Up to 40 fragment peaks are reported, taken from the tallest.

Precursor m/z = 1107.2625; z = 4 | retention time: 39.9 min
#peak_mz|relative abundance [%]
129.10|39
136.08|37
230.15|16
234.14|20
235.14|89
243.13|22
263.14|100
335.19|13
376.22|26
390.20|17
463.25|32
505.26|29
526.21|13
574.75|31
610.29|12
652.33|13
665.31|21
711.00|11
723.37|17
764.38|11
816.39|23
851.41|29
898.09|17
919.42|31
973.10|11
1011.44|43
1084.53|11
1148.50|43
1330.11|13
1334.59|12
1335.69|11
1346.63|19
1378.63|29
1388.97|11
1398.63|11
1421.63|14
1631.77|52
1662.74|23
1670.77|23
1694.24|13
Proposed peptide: YVIEFASTKPASESC(+57.02)PPESDTHM(+15.99)TLPLSSVHC(+57.02)SVSDQTSK [high, 90%]
Error: +2.8 ppm | Intensity explained: 88% | From protein: Ubiquitin carboxyl-terminal hydrolase 28 (USP28, Q96RU2) | Neutral mass: 4425.021 Da | Residues the ladder does not order: Y1-V2, S7-K9, P10-C15, P17-L25, P26-L27, S29-V30, S35-D36, S39-K40
Matched peaks: 129.10 = y1-18, 136.08 = immonium Y, 230.15 = int(TK), 234.14 = y2, 235.14 = a2, 243.13 = int(IE), 263.14 = b2, 335.19 = y3, 376.22 = b3, 390.20 = int(IEF), 463.25 = y4, 505.26 = b4, 526.21 = int(PPESD), 574.75 = y10(2+), 652.33 = b5, 665.31 = y6, 723.37 = b6, 764.38 = y7, 816.39 = y15(2+), 851.41 = y8, 919.42 = y25(3+), 1011.44 = y9, 1148.50 = y10, 1330.11 = y24(2+), 1334.59 = y12, 1346.63 = y25-64(2+), 1378.63 = y25(2+), 1421.63 = y13, 1631.77 = y15, 1670.77 = b15, 1694.24 = y31(2+)

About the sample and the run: This one is from Homo sapiens. Sample details: clinical group: histologically normal; time: fetal; material: heart; extract: basic reversed-phase peptide fractionation; method: basic reversed-phase fractionation, LTQ Orbitrap Elite; fraction: 14. Digestion enzyme: trypsin. The method of fragmentation was HCD.